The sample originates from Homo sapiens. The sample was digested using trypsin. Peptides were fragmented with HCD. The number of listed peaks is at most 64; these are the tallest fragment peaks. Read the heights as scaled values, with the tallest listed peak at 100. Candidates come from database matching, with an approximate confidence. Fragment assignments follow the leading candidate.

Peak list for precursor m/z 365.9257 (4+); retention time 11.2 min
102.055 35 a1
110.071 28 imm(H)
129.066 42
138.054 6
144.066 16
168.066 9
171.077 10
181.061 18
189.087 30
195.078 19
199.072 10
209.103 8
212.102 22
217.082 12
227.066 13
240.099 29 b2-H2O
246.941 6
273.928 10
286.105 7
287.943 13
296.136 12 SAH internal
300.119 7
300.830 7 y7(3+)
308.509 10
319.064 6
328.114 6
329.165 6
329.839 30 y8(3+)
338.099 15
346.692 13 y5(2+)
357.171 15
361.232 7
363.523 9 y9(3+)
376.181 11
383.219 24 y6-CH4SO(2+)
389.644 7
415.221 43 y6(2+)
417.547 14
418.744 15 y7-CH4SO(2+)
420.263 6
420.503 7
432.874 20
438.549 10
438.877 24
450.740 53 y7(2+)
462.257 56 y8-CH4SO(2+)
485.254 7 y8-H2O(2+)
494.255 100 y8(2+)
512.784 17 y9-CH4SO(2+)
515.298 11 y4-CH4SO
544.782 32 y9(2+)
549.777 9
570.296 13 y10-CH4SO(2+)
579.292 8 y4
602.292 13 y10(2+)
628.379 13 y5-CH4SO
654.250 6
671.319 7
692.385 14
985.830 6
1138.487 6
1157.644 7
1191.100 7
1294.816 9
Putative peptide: EQDTSAHLERM[Oxidation]K
Match confidence: 0.99
Molecular formula: C58H97N19O23S | Mass error: +0.8 ppm | Share of listed intensity explained: 53% | Bonds covered: 7 of 11 | Residues the ladder does not order: E1-Q2, E9-K12